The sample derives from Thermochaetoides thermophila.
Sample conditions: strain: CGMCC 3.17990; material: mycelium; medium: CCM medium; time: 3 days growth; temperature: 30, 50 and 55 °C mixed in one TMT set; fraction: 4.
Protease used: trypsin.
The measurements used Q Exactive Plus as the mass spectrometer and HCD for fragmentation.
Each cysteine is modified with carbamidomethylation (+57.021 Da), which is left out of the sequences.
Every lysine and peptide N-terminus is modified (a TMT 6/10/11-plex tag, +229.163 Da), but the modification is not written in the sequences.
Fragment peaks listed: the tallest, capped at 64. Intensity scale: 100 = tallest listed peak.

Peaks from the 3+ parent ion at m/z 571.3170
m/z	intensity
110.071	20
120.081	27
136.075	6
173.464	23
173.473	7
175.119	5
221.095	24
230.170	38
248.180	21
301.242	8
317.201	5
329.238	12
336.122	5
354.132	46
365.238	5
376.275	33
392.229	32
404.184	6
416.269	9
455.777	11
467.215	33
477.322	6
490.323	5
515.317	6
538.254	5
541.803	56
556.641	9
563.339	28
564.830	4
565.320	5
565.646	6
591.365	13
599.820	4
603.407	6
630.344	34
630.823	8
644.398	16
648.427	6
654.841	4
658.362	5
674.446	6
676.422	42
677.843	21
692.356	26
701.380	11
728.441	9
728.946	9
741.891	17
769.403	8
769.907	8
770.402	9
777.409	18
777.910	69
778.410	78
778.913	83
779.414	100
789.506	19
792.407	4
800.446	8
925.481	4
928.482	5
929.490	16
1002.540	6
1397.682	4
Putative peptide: not identified